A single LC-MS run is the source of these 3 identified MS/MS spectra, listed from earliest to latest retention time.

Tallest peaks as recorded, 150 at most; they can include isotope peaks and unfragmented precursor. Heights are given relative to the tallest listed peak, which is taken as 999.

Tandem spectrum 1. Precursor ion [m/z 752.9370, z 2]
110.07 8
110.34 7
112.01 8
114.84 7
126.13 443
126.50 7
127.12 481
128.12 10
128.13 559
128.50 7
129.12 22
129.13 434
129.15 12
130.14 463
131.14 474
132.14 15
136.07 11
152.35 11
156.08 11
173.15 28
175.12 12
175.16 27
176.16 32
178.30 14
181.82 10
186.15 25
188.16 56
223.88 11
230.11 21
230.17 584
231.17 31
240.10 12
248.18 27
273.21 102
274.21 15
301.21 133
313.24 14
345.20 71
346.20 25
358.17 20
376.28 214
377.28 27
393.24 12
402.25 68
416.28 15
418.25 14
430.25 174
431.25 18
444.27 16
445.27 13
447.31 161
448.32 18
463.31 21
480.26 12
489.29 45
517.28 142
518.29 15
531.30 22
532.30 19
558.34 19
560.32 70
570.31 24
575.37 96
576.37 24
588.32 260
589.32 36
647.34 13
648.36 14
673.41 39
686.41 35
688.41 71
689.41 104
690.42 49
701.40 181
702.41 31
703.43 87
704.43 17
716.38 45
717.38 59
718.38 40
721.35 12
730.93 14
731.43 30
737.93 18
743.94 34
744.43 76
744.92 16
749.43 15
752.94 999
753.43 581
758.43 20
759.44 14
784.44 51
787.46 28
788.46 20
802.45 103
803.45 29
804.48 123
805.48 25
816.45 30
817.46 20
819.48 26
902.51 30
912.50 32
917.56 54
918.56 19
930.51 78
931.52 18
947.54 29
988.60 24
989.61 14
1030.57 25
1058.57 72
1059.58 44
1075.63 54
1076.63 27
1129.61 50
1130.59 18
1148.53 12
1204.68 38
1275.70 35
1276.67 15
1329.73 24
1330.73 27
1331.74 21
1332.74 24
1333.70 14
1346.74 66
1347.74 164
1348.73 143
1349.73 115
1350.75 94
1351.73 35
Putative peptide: (+229.16)-AESALTQQAK(+229.16) 0.99
Peak assignments: 126.13 reporter, 127.12 reporter, 128.13 reporter, 129.13 reporter, 130.14 reporter, 131.14 reporter, 132.14 reporter 13C, 230.11 int(TQ), 230.17 cleaved tag, 231.17 cleaved tag 13C, 273.21 a(1), 274.21 a(1) 13C, 301.21 b(1), 358.17 int(TQQ), 376.28 y(1), 377.28 y(1) 13C, 402.25 a(2), 430.25 b(2), 431.25 b(2) 13C, 447.31 y(2), 448.32 y(2) 13C, 489.29 a(3), 517.28 b(3), 518.29 b(3) 13C, 558.34 y(3)-NH3, 560.32 a(4), 570.31 b(4)-H2O, 575.37 y(3), 576.37 y(3) 13C, 588.32 b(4), 589.32 b(4) 13C, 673.41 a(5), 686.41 y(4)-NH3, 701.40 b(5), 702.41 b(5) 13C, 703.43 y(4), 704.43 y(4) 13C, 743.94 parent-H2O 2+, 744.43 parent-NH3 2+, 744.92 parent-NH3 2+ 13C, 752.94 parent 2+, 784.44 b(6)-H2O, 802.45 b(6), 803.45 b(6) 13C, 804.48 y(5), 805.48 y(5) 13C, 902.51 a(7), 912.50 b(7)-H2O, 917.56 y(6), 918.56 y(6) 13C, 930.51 b(7), 988.60 y(7), 989.61 y(7) 13C, 1030.57 a(8), 1058.57 b(8), 1059.58 b(8) 13C, 1075.63 y(8), 1076.63 y(8) 13C, 1129.61 b(9), 1204.68 y(9)

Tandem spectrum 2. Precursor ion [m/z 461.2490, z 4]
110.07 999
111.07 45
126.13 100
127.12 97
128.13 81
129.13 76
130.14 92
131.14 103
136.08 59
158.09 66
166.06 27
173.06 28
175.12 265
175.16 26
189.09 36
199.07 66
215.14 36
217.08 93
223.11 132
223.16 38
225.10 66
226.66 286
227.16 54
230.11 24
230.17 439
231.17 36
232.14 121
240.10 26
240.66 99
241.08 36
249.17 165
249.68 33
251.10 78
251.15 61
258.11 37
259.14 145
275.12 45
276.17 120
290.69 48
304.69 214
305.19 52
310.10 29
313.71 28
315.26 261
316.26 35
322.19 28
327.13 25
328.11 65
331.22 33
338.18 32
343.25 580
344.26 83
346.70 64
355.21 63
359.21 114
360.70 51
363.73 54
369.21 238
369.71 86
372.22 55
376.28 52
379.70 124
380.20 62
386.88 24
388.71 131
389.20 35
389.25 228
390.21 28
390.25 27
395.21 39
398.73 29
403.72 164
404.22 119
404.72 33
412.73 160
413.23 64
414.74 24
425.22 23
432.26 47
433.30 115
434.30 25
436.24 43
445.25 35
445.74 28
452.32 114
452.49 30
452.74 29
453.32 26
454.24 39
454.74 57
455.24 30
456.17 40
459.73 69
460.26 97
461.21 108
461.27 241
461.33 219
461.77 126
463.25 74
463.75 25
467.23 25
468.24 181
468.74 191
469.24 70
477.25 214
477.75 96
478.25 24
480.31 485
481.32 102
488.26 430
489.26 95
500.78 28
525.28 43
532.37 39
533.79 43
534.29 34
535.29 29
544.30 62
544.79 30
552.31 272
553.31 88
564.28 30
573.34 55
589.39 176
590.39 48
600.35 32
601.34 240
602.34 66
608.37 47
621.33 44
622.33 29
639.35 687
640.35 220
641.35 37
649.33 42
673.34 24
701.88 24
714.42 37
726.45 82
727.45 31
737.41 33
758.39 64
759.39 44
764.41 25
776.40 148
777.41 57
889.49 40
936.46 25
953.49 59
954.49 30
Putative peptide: (+229.16)-IHQESELHSYLTR 0.99
Peak assignments: 110.07 imm. H, 111.07 imm. H 13C, 126.13 reporter, 127.12 reporter, 128.13 reporter, 129.13 reporter, 130.14 reporter, 131.14 reporter, 136.08 imm. Y, 158.09 y(1)-NH3, 175.12 y(1), 189.09 int(ES-CO), 199.07 int(ES-H2O), 215.14 int(LT), 217.08 int(ES), 223.11 int(SY-CO), 223.16 int(LH-CO), 225.10 int(HS), 230.17 cleaved tag, 231.17 cleaved tag 13C, 240.66 b(2) 2+, 251.10 int(SY), 251.15 int(LH), 259.14 y(2)-NH3, 276.17 y(2), 304.69 b(3) 2+, 305.19 b(3) 2+ 13C, 315.26 a(1), 316.26 a(1) 13C, 338.18 int(LHS), 343.25 b(1), 344.26 b(1) 13C, 360.70 b(4)-NH3 2+, 369.21 b(4) 2+, 369.71 b(4) 2+ 13C, 372.22 y(3)-NH3, 379.70 y(6)-H2O 2+, 380.20 y(6)-H2O 2+ 13C, 388.71 y(6) 2+, 389.20 y(6) 2+ 13C, 389.25 y(3), 390.25 y(3) 13C, 403.72 b(5)-H2O 2+, 404.22 b(5)-H2O 2+ 13C, 404.72 b(5)-H2O 2+ 13C2, 412.73 b(5) 2+, 413.23 b(5) 2+ 13C, 436.24 y(7)-H2O 2+, 445.25 y(7) 2+, 452.32 a(2), 453.32 a(2) 13C, 467.23 int(SELH), 468.24 b(6)-H2O 2+, 468.74 b(6)-NH3 2+, 469.24 b(6)-NH3 2+ 13C, 477.25 b(6) 2+, 477.75 b(6) 2+ 13C, 478.25 b(6) 2+ 13C2, 480.31 b(2), 481.32 b(2) 13C, 525.28 b(7)-NH3 2+, 533.79 b(7) 2+, 534.29 b(7) 2+ 13C, 535.29 y(4)-NH3, 552.31 y(4), 608.37 b(3), 621.33 y(5)-H2O, 639.35 y(5), 640.35 y(5) 13C, 641.35 y(5) 13C2, 737.41 b(4), 758.39 y(6)-H2O, 759.39 y(6)-H2O 13C, 776.40 y(6), 777.41 y(6) 13C, 889.49 y(7), 936.46 b(6)-NH3, 953.49 b(6), 954.49 b(6) 13C

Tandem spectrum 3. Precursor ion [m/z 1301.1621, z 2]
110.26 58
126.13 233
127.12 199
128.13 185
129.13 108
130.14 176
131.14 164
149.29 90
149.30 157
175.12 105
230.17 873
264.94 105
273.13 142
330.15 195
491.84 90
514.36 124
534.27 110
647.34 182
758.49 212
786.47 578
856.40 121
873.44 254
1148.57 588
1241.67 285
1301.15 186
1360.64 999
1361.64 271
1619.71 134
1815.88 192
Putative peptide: (+42.01)-MVGVK(+229.16)PVGSDPDFQPELSGAGSR 0.90
Peak assignments: 126.13 reporter, 127.12 reporter, 128.13 reporter, 129.13 reporter, 130.14 reporter, 131.14 reporter, 175.12 y(1), 230.17 cleaved tag, 273.13 b(2), 330.15 b(3), 534.27 y(6), 647.34 y(7), 786.47 b(5), 856.40 y(9)-NH3, 873.44 y(9), 1148.57 y(11), 1241.67 b(10), 1301.15 parent 2+, 1360.64 y(13), 1361.64 y(13) 13C, 1619.71 y(16)

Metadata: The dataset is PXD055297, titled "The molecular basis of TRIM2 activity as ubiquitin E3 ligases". Species listed for the study: Homo sapiens and Mus musculus. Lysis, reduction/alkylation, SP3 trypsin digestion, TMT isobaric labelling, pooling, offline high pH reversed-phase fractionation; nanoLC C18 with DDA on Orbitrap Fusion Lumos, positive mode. Conditions of this sample: method: TMT isobaric labelling, high pH reversed-phase fractionation, nanoLC-MS/MS DDA; fraction: fraction 10. Proteins were cut into peptides with trypsin. Precursors were fragmented using HCD.